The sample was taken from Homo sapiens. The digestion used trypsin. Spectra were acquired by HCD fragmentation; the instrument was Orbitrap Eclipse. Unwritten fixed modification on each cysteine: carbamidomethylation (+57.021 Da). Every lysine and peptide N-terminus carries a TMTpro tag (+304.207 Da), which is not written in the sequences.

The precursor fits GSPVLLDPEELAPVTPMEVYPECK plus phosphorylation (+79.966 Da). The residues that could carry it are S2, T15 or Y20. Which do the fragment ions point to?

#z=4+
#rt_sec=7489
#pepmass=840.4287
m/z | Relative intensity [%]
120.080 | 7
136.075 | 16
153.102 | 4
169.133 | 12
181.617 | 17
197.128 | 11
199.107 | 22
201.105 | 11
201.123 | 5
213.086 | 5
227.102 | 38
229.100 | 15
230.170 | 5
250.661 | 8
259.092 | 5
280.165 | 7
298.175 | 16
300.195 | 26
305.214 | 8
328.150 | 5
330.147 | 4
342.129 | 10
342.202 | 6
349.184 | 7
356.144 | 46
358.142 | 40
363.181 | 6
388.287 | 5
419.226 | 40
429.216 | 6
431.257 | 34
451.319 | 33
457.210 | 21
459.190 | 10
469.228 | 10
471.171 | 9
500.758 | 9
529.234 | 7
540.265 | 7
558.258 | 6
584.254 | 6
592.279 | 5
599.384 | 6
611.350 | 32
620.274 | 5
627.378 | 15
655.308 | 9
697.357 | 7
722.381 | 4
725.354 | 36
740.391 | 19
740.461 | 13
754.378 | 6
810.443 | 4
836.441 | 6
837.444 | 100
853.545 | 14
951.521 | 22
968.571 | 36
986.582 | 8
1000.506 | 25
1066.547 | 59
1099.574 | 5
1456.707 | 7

The location is S2: GS[Phospho]PVLLDPEELAPVTPMEVYPECK. Looking at b4 at 725.354, b6 at 951.521 and b7 at 1066.547, the match is with S2, not with T15. Checked against b4 at 725.354, y5 at 1000.506 and b7 at 1066.547: S2 fits, no fit for Y20.

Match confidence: almost certain
Annotation:
136.075 → Imm-Y
169.133 → int PV-28
197.128 → int PV
199.107 → int TP
201.105 → int PM-28
201.123 → int VT
213.086 → int DP
227.102 → int PE
229.100 → int PM
259.092 → int EE
280.165 → int PVT-18
298.175 → int PVT
305.214 → tag ion
330.147 → int TPM
342.129 → int DPE
342.202 → int LLD
356.144 → int PEE
358.142 → int PME
419.226 → y4^2
429.216 → int VTPM
431.257 → b2-98
451.319 → y1
457.210 → int PMEV
459.190 → int TPME
469.228 → int PEEL
471.171 → int DPEE
500.758 → y5^2
529.234 → b2
540.265 → int PEELA
611.350 → y2
620.274 → int PMEVY
627.378 → b4-98
655.308 → int PVTPME
697.357 → a4
722.381 → y3-18
725.354 → b4
740.391 → y3
740.461 → b5-98
837.444 → y4
853.545 → b6-98
951.521 → b6
968.571 → b7-98
1000.506 → y5
1066.547 → b7
1099.574 → y6
1456.707 → y9